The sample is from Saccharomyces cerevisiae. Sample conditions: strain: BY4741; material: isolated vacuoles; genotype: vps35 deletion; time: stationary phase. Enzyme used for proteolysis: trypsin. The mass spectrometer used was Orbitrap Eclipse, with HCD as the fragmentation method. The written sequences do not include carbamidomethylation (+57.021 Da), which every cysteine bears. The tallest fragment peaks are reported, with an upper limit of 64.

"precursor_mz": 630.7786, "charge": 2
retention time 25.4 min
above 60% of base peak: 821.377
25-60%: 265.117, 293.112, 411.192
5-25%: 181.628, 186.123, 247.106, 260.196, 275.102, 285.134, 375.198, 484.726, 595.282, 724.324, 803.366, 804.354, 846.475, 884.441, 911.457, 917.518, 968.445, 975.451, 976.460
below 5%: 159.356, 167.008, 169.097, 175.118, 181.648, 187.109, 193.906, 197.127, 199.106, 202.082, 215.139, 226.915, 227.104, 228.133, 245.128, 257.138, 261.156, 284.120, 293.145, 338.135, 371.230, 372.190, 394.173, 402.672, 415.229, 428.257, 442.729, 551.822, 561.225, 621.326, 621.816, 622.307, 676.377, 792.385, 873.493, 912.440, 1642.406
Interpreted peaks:
* 261.156 = y2
* 375.198 = y3
* 595.282 = y5
* 724.324 = y6
* 821.377 = y7
* 411.192 = y7^2
* 968.445 = y8
* 484.726 = y8^2
* 293.112 = b2
* 803.366 = y7-H2O
* 804.354 = y7-NH3
* 275.102 = b2-H2O
* 265.117 = a2
* 199.106 = int. PE-CO
* 227.104 = int. PE
* 245.128 = int. FP
* 561.225 = int. PEGYN
Candidates, best first: {"EYFPEGYNNK": 0.99}
Calculated monoisotopic mass: 1259.5459 Da | Precursor mass error: -2.6 ppm | Explained intensity: 63% | Cleavages seen: 6 of 9 | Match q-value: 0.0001 | Protein: NAD-dependent histone deacetylase SIR2 (SIR2, P06700) | Protein positions: 405-414 | Species: Saccharomyces cerevisiae